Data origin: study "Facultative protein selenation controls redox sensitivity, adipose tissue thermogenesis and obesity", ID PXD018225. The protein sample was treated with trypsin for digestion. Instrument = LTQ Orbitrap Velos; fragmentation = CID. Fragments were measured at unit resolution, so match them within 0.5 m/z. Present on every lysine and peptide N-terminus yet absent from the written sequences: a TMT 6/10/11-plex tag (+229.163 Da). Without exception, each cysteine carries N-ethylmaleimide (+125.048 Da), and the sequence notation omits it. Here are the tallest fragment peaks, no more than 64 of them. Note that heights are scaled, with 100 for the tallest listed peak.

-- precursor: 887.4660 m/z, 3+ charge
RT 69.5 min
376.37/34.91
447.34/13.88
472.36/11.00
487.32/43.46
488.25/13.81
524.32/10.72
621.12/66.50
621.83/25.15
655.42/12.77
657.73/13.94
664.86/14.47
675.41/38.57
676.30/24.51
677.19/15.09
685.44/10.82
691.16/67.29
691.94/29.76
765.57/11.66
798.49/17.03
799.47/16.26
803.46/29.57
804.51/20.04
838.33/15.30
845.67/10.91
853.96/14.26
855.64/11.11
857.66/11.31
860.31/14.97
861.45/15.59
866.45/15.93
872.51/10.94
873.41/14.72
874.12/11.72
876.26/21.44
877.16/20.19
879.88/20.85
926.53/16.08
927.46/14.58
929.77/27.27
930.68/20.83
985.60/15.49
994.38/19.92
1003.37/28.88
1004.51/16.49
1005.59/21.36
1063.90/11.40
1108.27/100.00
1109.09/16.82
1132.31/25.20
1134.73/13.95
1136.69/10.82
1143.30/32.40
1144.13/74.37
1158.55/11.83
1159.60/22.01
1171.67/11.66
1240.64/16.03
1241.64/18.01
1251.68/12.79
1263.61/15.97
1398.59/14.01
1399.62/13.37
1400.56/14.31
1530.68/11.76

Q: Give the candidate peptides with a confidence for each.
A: {"ASVPTIQDQASAMQLSQCAK": "almost certain, 99%"}

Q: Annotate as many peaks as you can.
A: 376.37 [y1] | 447.34 [y2] | 675.41 [y3] | 803.46 [y4] | 487.32 [b3] | 685.44 [b5] | 798.49 [b6] | 926.53 [b7] | 1240.64 [b10] | 621.12 [b10++] | 664.86 [b11++] | 765.57 [b13++] | 929.77 [b16++] | 1143.30 [b19++] | 872.51 [y5-H2O] | 873.41 [y5-NH3] | 655.42 [b11-H2O++] | 691.16 [b12-H2O++] | 488.25 [b3 isotope]

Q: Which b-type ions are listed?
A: b3, b5, b6, b7, b10, b11, b13, b16 and b19.

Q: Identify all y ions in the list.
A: y1, y2, y3 and y4.

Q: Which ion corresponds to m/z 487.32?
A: The peak at m/z 487.32 is b3: the first 3 residues (ASV), charge 1+.

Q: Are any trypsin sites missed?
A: No missed sites.